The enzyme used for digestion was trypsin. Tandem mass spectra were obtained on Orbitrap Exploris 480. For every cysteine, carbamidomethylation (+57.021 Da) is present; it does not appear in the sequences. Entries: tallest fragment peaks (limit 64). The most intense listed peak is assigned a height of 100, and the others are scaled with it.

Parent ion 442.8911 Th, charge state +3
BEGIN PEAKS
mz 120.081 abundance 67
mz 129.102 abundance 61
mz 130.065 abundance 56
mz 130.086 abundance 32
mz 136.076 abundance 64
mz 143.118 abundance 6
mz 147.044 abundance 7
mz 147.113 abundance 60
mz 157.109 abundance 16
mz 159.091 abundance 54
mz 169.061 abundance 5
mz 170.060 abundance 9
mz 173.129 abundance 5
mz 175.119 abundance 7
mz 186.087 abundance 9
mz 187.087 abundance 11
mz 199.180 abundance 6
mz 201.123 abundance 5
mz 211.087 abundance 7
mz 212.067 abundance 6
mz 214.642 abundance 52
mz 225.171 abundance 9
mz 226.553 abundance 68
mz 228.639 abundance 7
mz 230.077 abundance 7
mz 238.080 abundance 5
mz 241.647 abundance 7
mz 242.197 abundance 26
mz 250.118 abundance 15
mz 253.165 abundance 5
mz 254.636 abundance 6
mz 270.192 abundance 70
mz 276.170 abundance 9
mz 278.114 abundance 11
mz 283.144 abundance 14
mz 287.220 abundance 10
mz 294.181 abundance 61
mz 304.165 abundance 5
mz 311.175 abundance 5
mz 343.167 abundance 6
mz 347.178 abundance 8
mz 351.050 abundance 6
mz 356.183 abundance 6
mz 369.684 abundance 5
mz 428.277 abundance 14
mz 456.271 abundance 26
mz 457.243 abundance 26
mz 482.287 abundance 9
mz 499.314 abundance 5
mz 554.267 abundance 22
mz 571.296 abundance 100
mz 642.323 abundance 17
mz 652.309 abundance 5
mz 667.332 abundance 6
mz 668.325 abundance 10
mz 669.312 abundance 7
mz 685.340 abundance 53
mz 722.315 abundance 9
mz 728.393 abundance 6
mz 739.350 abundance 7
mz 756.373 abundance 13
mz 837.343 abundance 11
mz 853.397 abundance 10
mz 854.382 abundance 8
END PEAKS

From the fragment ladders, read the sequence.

The precursor sits at m/z 442.8911 with charge 3+, so the neutral mass is 1325.651 Da.

y series | from C-terminus | start H2O + H+ (19.018):
y1 147.113: +128.095 = K
y2 294.181: +147.068 = F
y3 457.243: +163.062 = Y
y5 642.323: +185.080 = possibly A + N, or G + Q (order not shown)
Subtracting the last y ion from MH+: 684.34 = an unassigned stretch

b-ion ladder, read starting at the N-terminus, from a single proton (1.007):
b2 270.192: +269.185 = possibly L/I + R (order not shown)
b3 456.271: +186.079 = W
b4 571.296: +115.025 = D
b5 685.340: +114.044 = N
b6 756.373: +71.033 = A

Across the two ladders, b 756.373 to the complement of y 457.243: 114.05 = N

These singly charged ions give only part of the sequence: (269.185 Da)WDNANYFK.

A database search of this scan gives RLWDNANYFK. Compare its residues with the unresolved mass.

The gap of 269.185 is RL, calculated 269.185.
The peptide's calculated mass is 1325.652 Da.

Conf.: 0.99
Interpreted peaks:
- b4, 571.296
- b2, 270.192
- immonium F, 120.081
- immonium Y, 136.076
- y1-H2O, 129.102
- y2, 294.181
- y1, 147.113
- immonium W, 159.091
- b5, 685.340
- y1-NH3, 130.086
- y3, 457.243
- a2, 242.197
- b3, 456.271
- b4-NH3, 554.267
- y5, 642.323
- int NY-CO, 250.118
- a3, 428.277
- b6, 756.373
- int NY, 278.114
- b7-NH3, 853.397
- int NA, 186.087
- y2-H2O, 276.170
- b6-NH3, 739.350
- b3^2, 228.639
- int DN, 230.077
- b5-H2O, 667.332
- b2-NH3, 253.165
- b6-H2O^2, 369.684